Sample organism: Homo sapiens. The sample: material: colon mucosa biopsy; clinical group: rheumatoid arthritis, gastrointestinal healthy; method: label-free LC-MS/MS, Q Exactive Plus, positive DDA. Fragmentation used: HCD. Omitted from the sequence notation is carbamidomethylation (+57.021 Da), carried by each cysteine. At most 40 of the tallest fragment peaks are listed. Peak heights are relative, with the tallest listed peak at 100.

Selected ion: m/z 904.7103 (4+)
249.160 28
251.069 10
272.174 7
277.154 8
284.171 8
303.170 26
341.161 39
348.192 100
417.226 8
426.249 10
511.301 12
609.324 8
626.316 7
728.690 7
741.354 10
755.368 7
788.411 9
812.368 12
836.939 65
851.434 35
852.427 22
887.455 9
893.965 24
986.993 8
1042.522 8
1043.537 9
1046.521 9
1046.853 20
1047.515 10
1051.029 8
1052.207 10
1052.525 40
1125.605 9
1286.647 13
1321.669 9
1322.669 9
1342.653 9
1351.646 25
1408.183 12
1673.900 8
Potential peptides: {"ALYIPGWIENDEIQWNPPRPEINKDDVQHK with an M+1 precursor": 0.55, "ALYIPGWIEN(+0.98)DEIQWNPPRPEINKDDVQHK": 0.30}
Source protein: Calcium-activated chloride channel regulator 1 (CLCA1, A8K7I4) | Protein's organism: Homo sapiens
Fragment matches, assuming the first: y2 at 284.171, y4 at 511.301, y5 at 626.316, y6 at 741.354, y11 at 1322.669, y13++ at 788.411, y14++ at 836.939, y15++ at 893.965, y16++ at 986.993, y17++ at 1051.029, y21++ at 1286.647, b3 at 348.192, b9 at 1043.537, y7-H2O at 851.434, y7-NH3 at 852.427, y17-NH3++ at 1042.522, y22-NH3++ at 1342.653, int. LY-CO at 249.160, int. LY at 277.154, int. PGW at 341.161